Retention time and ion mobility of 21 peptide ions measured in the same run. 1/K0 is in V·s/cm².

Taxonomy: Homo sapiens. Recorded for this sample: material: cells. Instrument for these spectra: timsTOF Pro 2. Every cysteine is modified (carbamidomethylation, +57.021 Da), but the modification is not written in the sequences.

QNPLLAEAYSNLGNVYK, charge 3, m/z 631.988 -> 1/K0 0.915, RT 97.4 min
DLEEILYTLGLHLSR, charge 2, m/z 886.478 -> 1/K0 1.138, RT 115.0 min
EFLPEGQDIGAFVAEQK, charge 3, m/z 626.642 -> 1/K0 0.896, RT 94.9 min
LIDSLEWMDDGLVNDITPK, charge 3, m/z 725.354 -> 1/K0 0.940, RT 109.6 min
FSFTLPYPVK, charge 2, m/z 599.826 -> 1/K0 0.882, RT 96.2 min
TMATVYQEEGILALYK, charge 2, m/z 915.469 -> 1/K0 1.095, RT 97.1 min
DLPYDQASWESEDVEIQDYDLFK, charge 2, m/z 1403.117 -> 1/K0 1.342, RT 108.8 min
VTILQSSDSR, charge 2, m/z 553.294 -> 1/K0 0.845, RT 43.9 min
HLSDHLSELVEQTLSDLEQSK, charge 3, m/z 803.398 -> 1/K0 0.934, RT 109.2 min
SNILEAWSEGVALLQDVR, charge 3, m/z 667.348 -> 1/K0 0.914, RT 116.1 min
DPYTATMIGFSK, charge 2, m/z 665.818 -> 1/K0 0.927, RT 82.8 min
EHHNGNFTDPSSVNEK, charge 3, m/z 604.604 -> 1/K0 0.805, RT 34.5 min
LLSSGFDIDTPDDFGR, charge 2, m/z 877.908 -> 1/K0 1.068, RT 93.9 min
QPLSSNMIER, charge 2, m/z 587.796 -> 1/K0 0.880, RT 51.5 min
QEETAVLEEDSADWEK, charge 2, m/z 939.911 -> 1/K0 1.082, RT 76.0 min
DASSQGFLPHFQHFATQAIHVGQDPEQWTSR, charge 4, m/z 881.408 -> 1/K0 0.998, RT 98.1 min
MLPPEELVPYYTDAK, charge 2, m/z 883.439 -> 1/K0 1.092, RT 93.4 min
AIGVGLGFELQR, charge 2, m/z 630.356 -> 1/K0 0.917, RT 88.4 min
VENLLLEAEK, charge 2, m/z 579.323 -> 1/K0 0.895, RT 70.3 min
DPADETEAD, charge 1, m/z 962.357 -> 1/K0 1.336, RT 35.4 min
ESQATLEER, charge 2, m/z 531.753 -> 1/K0 0.825, RT 14.3 min